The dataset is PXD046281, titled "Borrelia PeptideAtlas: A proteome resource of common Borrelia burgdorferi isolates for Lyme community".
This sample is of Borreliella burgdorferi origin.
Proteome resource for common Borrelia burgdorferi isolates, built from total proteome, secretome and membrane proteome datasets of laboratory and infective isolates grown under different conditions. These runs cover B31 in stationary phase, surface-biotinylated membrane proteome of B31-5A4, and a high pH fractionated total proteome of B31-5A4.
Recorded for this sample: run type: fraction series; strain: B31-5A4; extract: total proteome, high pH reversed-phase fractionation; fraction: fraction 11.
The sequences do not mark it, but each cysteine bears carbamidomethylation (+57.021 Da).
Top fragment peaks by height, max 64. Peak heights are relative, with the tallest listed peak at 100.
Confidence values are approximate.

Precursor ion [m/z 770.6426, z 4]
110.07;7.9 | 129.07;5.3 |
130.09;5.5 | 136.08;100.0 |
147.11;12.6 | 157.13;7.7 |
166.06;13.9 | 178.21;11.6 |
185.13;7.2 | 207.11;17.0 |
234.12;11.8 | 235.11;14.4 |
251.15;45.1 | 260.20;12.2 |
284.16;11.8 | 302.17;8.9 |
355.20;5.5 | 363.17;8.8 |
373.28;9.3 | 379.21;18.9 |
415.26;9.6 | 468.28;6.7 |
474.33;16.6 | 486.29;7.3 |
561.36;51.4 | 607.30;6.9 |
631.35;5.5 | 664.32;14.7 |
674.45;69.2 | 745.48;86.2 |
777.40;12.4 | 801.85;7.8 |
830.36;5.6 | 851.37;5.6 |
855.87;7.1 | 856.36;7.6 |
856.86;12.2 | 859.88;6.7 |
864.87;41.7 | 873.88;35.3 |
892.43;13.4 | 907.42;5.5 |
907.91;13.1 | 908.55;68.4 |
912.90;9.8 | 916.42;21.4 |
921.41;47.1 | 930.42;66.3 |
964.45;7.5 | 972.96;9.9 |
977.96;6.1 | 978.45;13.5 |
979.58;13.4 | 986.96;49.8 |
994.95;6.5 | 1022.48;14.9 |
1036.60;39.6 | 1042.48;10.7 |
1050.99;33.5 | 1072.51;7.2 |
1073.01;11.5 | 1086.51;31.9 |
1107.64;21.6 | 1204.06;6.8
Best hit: IHQNNGLDTENNHN(deam)GSLLAGAYAISTLIK
Posterior probability: 0.65
Alternatives: IHQNNGLDTENN(deam)HNGSLLAGAYAISTLIK (confidence 0.15); IHQNNGLDTEN(deam)NHNGSLLAGAYAISTLIK (confidence 0.15)
Positional isomers that this scan does not fully resolve.
Explained peaks, assuming the first: 110.07 is Imm-H; 129.07 is int AG; 130.09 is y1-17; 136.08 is Imm-Y; 147.11 is y1; 157.13 is int LA-28; 185.13 is int LA; 207.11 is int AY-28; 235.11 is int AY; 251.15 is b2; 260.20 is y2; 284.16 is int IST-18; 302.17 is int IST; 363.17 is int AGAY; 373.28 is y3; 379.21 is b3; 415.26 is int ISTL; 474.33 is y4; 561.36 is y5; 607.30 is b5; 664.32 is b6; 674.45 is y6; 745.48 is y7; 777.40 is b7; 801.85 is b14^2+; 830.36 is b15^2+; 864.87 is b16-18^2+; 873.88 is b16^2+; 892.43 is b8; 908.55 is y8; 921.41 is b17-18^2+; 930.42 is b17^2+; 977.96 is b18-18^2+; 978.45 is b18-18^2+ isotope; 979.58 is y9; 986.96 is b18^2+; 1022.48 is b19^2+; 1036.60 is y10; 1042.48 is b20-17^2+; 1050.99 is b20^2+; 1086.51 is b21^2+; 1107.64 is y11